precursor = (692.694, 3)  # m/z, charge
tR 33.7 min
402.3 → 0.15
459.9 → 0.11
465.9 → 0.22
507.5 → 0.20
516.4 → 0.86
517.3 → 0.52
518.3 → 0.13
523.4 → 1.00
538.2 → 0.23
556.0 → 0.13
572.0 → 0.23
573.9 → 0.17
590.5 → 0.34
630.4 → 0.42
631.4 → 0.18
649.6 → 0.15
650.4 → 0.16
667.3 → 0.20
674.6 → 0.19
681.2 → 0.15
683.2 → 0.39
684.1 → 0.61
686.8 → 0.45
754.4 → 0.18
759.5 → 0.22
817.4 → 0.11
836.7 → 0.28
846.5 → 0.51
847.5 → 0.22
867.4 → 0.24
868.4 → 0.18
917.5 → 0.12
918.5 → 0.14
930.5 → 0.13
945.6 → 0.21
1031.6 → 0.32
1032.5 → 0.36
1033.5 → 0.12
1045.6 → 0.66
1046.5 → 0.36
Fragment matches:
465.9	b8(2+)
507.5	b9-H2O(2+)
516.4	b9(2+)
523.4	y9(2+)
556.0	b10-H2O(2+)
573.9	y10(2+)
630.4	y11(2+)
817.4	b7
836.7	b15(2+)
930.5	b8
1031.6	b9
1045.6	y9
1046.5	y9+i
Likeliest peptide: FRGDVELLTPGIEMIEEK
Assignment confidence: probable, 90%
Other candidates: none
PTMs: none; Chemical formula: C92H150N22O30S; Calculated monoisotopic mass: 2075.0609 Da; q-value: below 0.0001; Source protein: Cobyric acid synthase (cobQ, A0ABT5UPP0); Position in protein: 200-217; Observed mass: 2075.060 Da; Order not shown by the fragments: F1-L7, P10-I15, E16-K18

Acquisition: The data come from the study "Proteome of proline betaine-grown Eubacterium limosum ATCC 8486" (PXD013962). Organism: Eubacterium limosum. Sample conditions: strain: ATCC 8486; material: cells; medium: defined medium with 50 mM proline betaine; treatment: growth substrate proline betaine. The proteins had been digested by trypsin. The measurements were made on Orbitrap Fusion. Fragments were measured at unit resolution, so match them within 0.5 m/z.